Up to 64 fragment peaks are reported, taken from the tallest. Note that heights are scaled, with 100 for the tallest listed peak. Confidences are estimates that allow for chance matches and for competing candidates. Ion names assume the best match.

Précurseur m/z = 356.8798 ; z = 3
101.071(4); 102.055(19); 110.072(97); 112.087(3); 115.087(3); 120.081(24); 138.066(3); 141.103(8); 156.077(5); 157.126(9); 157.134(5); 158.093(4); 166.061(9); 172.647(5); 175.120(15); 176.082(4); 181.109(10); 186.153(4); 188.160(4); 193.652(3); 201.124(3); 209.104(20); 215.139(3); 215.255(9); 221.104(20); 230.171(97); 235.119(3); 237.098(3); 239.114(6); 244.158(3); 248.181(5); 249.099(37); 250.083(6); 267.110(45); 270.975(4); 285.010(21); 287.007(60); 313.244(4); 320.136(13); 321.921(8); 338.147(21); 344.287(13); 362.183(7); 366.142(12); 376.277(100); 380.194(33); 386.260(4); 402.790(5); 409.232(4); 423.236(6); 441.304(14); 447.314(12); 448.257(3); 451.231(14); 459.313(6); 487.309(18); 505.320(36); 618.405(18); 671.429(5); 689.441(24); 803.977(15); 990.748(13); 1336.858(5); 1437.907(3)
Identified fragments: 102.055 [immonium E], 110.072 [immonium H], 215.139 [a2], 230.171 [whole tag], 244.158 [y2-H2O(2+)], 320.136 [EHA-H2O internal], 338.147 [EHA internal], 362.183 [b3-H2O], 376.277 [y1], 380.194 [b3], 423.236 [a4], 451.231 [b4], 487.309 [y2-H2O], 505.320 [y2], 618.405 [y3], 671.429 [y4-H2O], 689.441 [y4]
Candidate sequences:
1) LEHALEK[TMT6plex] (confidence 95%)
Modifications: a TMT 6/10/11-plex tag on K7
Theoretical neutral mass: 1067.6178 Da
Share of listed intensity explained: 52%

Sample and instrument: Organism(s): Homo sapiens. Recorded for this sample: strain: iPSC line with NKX2-1 GFP and SFTPC tdTomato reporters; material: iPSC-derived alveolar epithelial type 2 cells; genotype: doxycycline-inducible KRAS G12D in AAVS1; extract: whole proteome; tmt mix: doxycycline vs vehicle. The peptides come from proteins digested with trypsin. The instrument in this experiment was Q Exactive HF-X. The software merged each recognised isotope cluster into one peak at charge 1.